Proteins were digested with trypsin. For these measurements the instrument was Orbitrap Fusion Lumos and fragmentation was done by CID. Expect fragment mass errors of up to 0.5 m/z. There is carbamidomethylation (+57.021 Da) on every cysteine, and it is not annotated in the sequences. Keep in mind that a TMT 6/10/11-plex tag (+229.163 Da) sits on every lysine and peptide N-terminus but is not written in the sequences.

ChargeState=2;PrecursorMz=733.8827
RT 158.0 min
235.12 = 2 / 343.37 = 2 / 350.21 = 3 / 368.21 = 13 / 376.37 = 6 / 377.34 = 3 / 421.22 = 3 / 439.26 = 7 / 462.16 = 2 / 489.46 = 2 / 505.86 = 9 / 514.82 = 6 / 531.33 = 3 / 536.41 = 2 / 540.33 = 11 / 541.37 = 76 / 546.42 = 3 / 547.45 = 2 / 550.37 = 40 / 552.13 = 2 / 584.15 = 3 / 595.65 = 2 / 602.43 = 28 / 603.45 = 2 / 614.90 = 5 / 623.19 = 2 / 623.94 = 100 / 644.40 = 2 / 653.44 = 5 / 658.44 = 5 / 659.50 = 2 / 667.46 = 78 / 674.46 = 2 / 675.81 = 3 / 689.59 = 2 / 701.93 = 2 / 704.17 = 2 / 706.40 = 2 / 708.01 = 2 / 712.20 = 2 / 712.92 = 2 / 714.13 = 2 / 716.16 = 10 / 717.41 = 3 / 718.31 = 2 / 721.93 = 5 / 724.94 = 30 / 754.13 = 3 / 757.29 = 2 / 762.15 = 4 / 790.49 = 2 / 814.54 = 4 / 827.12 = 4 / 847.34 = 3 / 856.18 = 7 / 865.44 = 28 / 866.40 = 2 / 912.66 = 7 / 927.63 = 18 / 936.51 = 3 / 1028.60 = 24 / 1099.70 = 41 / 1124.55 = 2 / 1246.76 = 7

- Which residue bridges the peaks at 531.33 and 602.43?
  A gap of 71.10 fits alanine (A), residue mass 71.04.

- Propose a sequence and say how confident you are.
  - LSTAPDLTAFSD	99%

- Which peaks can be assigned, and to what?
  - b9, 1099.70
- precursor-H2O++, 724.94
- b4, 602.43
- y8, 865.44
- b8, 1028.60
- b7, 927.63
- y3, 368.21
- y5, 540.33
- y4, 439.26
- b10, 1246.76
- y6, 653.44
- b6, 814.54
- y9, 936.51
- b3, 531.33
- y4-H2O, 421.22
- y3-H2O, 350.21
- b4 isotope, 603.45
- y8 isotope, 866.40
- b1, 343.37

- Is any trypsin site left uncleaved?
  Count: 0.

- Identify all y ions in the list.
  y3, y4, y5, y6, y8 and y9.

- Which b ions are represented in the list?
  b1, b3, b4, b6, b7, b8, b9 and b10.